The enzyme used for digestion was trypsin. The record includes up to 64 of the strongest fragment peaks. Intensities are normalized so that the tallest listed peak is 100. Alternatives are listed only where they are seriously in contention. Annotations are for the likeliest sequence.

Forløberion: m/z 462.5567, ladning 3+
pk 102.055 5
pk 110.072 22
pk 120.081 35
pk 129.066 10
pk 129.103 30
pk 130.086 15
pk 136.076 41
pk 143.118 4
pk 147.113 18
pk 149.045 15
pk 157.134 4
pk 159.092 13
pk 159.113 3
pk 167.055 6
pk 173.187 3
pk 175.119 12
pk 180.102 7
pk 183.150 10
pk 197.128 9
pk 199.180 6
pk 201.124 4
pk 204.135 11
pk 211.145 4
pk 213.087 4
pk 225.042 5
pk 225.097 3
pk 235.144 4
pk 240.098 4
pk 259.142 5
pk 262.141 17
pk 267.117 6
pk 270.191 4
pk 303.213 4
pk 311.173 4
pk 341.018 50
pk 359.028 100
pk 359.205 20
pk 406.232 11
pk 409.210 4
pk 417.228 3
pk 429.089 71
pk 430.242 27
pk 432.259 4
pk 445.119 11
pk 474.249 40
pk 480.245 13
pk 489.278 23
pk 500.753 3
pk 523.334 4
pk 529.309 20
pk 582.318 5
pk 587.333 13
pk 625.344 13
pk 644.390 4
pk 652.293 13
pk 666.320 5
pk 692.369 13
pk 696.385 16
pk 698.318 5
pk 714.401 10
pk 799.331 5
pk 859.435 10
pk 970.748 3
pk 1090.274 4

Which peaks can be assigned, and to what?
y1+: 147.113
y2+: 262.141
y5+: 652.293
y6+: 799.331
b2+: 270.191
b3+: 417.228
b4+: 474.249
b5+: 587.333
y1-H2O+: 129.103
y1-NH3+: 130.086
b5-CH4SO+: 523.334
imm. E: 102.055
imm. F: 120.081

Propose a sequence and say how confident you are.
RIM(+15.99)GLM(+15.99)FNEDK
Posterior probability: 99%
Probably mixed in: KPWNVAYVAPSR [z=3] - y1+ 175.119, y3+ 359.205, y4+ 430.242, y5+ 529.309, b5+ 625.344, y6+ 692.369, b6+ 696.385